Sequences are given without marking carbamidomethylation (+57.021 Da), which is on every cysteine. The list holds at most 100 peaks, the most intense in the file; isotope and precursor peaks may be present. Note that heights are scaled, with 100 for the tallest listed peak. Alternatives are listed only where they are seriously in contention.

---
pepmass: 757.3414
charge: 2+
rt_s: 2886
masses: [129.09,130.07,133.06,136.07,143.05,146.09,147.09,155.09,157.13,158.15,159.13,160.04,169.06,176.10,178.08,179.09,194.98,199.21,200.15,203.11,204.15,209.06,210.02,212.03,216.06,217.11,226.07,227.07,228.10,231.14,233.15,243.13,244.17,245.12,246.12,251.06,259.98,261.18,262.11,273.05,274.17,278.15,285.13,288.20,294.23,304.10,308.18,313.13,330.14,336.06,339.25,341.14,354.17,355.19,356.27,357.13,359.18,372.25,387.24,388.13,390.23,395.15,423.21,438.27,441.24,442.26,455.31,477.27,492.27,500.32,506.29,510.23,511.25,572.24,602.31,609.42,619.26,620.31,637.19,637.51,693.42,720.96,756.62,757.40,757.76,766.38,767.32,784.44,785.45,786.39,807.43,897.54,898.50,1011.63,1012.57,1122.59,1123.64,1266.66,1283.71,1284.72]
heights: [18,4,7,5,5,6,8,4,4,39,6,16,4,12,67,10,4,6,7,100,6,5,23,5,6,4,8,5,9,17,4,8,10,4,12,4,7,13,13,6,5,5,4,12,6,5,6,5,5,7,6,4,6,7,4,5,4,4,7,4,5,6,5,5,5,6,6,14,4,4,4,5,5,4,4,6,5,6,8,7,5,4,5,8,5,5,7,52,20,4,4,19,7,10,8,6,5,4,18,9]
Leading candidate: MVGSQNIFCSENK, probability 0.99
Calculated monoisotopic mass: 1512.6701 Da; Precursor error: -1.2 ppm; Intensity explained: 41%; Cleavages seen: 10 of 12; Observed mass: 1512.668 Da; Order not shown by the fragments: M1-V2, S4-Q5
Peak assignments: [(203.11, "a2"), (784.44, "y6"), (785.45, "y6 13C"), (897.54, "y7"), (129.09, "y1-H2O"), (1283.71, "y11"), (231.14, "b2"), (477.27, "y4"), (261.18, "y2"), (288.20, "b3"), (244.17, "y2-NH3"), (1011.63, "y8"), (1284.72, "y11 13C"), (243.13, "y2-H2O"), (147.09, "y1"), (637.19, "y5"), (1012.57, "y8 13C"), (898.50, "y7 13C"), (620.31, "y5-NH3"), (1122.59, "y9-NH3"), (766.38, "y6-H2O"), (390.23, "y3"), (372.25, "y3-H2O"), (1266.66, "y11-NH3")]

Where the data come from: Proteins were proteolysed with trypsin. Fragmentation: HCD. Fragment m/z values are accurate only to about 0.5.